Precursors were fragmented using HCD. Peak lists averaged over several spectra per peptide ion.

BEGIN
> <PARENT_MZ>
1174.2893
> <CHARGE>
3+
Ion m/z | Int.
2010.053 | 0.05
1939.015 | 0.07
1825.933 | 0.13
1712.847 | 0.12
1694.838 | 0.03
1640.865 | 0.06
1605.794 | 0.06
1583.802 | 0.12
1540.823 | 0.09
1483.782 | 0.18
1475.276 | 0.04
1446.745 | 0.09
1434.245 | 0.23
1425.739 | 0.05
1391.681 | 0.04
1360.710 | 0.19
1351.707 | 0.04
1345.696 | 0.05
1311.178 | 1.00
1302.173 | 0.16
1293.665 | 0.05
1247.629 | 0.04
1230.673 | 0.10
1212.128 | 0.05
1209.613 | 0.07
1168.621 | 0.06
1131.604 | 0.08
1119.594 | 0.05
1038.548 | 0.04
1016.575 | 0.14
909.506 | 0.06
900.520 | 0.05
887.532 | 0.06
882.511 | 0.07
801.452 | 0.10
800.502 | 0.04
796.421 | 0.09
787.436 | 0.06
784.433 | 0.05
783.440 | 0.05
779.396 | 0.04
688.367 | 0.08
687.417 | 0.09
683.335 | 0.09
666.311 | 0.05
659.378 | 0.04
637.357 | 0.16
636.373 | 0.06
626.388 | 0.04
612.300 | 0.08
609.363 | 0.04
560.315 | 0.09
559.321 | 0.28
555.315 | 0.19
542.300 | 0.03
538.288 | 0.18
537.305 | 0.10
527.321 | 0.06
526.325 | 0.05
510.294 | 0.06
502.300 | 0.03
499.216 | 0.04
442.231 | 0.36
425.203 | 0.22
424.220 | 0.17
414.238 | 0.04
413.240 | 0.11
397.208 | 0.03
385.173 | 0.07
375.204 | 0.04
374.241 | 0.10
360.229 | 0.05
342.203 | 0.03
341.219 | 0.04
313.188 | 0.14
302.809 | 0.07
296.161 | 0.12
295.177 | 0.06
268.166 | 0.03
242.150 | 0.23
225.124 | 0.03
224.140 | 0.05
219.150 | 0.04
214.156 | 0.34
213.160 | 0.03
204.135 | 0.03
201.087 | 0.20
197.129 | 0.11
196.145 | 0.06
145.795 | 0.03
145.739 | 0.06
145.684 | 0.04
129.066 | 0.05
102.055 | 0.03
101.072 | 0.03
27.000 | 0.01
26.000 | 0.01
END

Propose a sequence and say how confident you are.
QIAEIVFVPTGENLAIIEHTDVDESLKGQGIGK (99%)

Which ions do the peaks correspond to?
- 101.072: a1
- 102.055: imm E
- 197.129: internal-VP
- 201.087: internal-AE
- 204.135: y2
- 213.160: internal-IV
- 214.156: a2
- 224.140: b2-H2O
- 225.124: b2-NH3
- 242.150: b2
- 295.177: b3-H2O
- 296.161: b3-NH3
- 313.188: b3
- 342.203: internal-EIV
- 360.229: internal-IVF
- 374.241: y4
- 385.173: internal-PTGE
- 413.240: internal-AEIV
- 414.238: a4
- 424.220: b4-H2O
- 425.203: b4-NH3
- 442.231: b4
- 499.216: internal-PTGEN
- 502.300: y5
- 527.321: a5
- 537.305: b5-H2O
- 538.288: b5-NH3
- 542.300: y6-NH3
- 555.315: b5
- 559.321: y6
- 560.315: y6 M+1
- 612.300: internal-PTGENL
- 636.373: b6-H2O
- 637.357: b6-NH3
- 687.417: y7
- 783.440: b7-H2O
- 784.433: b7-NH3
- 800.502: y8
- 801.452: b7
- 882.511: b8-H2O
- 887.532: y9
- 900.520: b8
- 1016.575: y10
- 1131.604: y11
- 1168.621: precursor-NH3^3
- 1212.128: y23^2
- 1230.673: y12
- 1302.173: y25-H2O^2
- 1311.178: y25^2
- 1345.696: y13
- 1351.707: y26-H2O^2
- 1360.710: y26^2
- 1425.739: y27-NH3^2
- 1434.245: y27^2
- 1446.745: y14
- 1475.276: y28-NH3^2
- 1483.782: y28^2
- 1583.802: y15
- 1694.838: y16-H2O
- 1712.847: y16
- 1825.933: y17
- 1939.015: y18
- 2010.053: y19

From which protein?
Uncharacterized protein YjdJ (yjdJ, P39274), residues 19 to 51.

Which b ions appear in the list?
b2, b3, b4, b5, b7 and b8.

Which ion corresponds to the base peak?
The m/z 1311.178 peak is y25^2, meaning the last 25 residues (PTGENLAIIEHTDVDESLKGQGIGK), charge 2+.